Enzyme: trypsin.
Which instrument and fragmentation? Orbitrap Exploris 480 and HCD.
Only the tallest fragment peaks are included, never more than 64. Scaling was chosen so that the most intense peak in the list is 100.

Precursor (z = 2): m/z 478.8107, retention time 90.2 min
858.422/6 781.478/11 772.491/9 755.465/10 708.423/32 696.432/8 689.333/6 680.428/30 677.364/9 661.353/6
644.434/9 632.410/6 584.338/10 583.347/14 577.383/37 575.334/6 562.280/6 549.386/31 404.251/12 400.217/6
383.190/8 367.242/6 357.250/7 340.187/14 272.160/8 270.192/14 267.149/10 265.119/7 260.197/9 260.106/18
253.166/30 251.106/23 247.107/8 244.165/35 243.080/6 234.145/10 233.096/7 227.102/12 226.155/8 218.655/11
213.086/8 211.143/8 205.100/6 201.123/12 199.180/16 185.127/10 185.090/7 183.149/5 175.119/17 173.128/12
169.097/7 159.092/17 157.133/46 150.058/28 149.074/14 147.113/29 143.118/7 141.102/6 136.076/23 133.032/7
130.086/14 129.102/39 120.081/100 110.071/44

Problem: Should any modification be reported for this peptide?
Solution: No, none.

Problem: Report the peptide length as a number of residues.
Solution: A total of 9 residues.

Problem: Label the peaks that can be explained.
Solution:
* 147.11 = y1 +K
* 260.20 = y2 +L
* 644.43 = y6
* 772.49 = y7 +Q
* 185.13 = b2 +AI
* 400.22 = b4 +QS
* 584.34 = b6 +LA
* 129.10 = y1-H2O
* 130.09 = y1-NH3
* 755.47 = y7-NH3
* 383.19 = b4-NH3
* 157.13 = a2

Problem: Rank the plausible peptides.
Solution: AIQSLALLK
Confidence: very high

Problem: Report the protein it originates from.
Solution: Tip-associated protein (Nxf3, Q4ZGD9), residues 528 to 536.

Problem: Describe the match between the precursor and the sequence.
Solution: With a calculated m/z of 478.8106, the error comes to +0.2 ppm.

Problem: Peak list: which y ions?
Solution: y1, y2, y6 and y7.

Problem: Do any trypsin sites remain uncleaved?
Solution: The peptide contains none.